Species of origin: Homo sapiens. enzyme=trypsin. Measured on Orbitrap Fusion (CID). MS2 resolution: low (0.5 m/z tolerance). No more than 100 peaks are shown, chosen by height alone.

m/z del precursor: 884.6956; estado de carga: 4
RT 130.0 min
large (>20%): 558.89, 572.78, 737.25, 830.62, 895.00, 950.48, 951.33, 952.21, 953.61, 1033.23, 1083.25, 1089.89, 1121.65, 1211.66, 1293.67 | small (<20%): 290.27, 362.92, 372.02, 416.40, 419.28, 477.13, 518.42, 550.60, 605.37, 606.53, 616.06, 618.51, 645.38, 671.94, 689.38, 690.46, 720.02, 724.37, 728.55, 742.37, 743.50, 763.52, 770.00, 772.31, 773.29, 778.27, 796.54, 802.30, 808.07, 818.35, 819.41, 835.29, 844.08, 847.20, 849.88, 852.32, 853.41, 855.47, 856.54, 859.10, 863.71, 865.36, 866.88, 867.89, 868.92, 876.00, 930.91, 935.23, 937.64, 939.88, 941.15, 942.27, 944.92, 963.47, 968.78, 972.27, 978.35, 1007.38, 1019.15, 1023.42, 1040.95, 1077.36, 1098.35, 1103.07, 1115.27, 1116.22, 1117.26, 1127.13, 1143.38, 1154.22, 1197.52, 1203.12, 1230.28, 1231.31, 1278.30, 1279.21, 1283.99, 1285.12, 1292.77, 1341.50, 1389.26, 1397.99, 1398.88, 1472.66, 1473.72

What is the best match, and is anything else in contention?
(+229.16)-WTTAPK(+229.16)PTMADELYNQDYPIHSVEDR (confidence 0.99)

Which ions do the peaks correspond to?
477.13 is y8 2+, 572.78 is b6 2+, 605.37 is y5, 606.53 is y5 isotope, 689.38 is b4, 690.46 is b4 isotope, 737.25 is b9 2+ or y12 2+, 742.37 is y6, 743.50 is y6 isotope, 818.35 is y13 2+, 855.47 is y7, 856.54 is y7 isotope, 951.33 is b13 2+, 952.21 is y8, 1007.38 is y24 3+, 1040.95 is y25 3+, 1083.25 is b24 3+, 1089.89 is b15 2+, 1115.27 is y9, 1116.22 is y9 isotope, 1197.52 is y20 2+, 1292.77 is b18 2+

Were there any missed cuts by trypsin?
The peptide contains none.